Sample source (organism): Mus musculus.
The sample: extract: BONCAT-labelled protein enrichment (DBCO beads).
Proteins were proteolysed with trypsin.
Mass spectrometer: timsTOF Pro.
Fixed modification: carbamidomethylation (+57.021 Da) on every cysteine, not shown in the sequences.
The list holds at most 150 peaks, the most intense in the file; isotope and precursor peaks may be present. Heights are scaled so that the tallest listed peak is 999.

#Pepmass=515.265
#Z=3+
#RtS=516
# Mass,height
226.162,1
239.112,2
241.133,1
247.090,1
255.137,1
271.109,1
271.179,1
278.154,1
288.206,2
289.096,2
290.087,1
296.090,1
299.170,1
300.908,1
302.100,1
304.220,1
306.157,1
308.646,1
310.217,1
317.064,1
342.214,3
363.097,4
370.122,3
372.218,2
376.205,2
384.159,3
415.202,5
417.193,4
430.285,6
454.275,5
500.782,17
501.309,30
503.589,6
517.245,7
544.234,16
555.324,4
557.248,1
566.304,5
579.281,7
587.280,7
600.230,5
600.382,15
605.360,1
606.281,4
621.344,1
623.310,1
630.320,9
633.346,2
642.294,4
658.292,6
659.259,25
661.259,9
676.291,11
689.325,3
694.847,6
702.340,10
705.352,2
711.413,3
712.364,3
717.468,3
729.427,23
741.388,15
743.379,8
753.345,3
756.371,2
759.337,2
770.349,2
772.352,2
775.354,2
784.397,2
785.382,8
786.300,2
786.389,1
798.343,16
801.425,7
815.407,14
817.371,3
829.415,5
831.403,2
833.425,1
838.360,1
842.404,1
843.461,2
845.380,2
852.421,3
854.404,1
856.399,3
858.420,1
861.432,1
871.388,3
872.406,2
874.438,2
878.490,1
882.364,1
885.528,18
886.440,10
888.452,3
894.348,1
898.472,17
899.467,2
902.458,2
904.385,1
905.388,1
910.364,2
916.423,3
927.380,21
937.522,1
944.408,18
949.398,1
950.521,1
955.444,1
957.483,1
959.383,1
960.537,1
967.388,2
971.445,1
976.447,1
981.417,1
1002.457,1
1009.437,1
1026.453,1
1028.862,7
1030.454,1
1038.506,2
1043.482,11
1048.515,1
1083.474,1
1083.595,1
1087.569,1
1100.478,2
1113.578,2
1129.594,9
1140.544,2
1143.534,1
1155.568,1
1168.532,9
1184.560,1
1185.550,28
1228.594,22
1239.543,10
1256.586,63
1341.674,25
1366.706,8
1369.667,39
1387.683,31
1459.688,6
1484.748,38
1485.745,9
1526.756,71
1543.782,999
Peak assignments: 288.21 (y2) | 501.31 (y5) | 600.38 (y6) | 729.43 (y7) | 885.53 (y8) | 500.78 (y9^2) | 1129.59 (y10) | 1387.68 (y12) | 544.23 (b4) | 659.26 (b5) | 944.41 (b7) | 1043.48 (b8) | 1185.55 (b10) | 1256.59 (b11) | 1369.67 (b12) | 271.18 (y2-17) | 342.21 (y3-17) | 711.41 (y7-18) | 798.34 (b6-17) | 927.38 (b7-17) | 1026.45 (b8-17) | 1168.53 (b10-17) | 1228.59 (a11) | 1341.67 (a12) | 1543.78 (parent)
Likeliest peptide: REEEDREVAAAIR
Confidence: secure
Theoretical neutral mass: 1542.7750 Da | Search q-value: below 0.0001 | Residues whose order the peaks leave open: none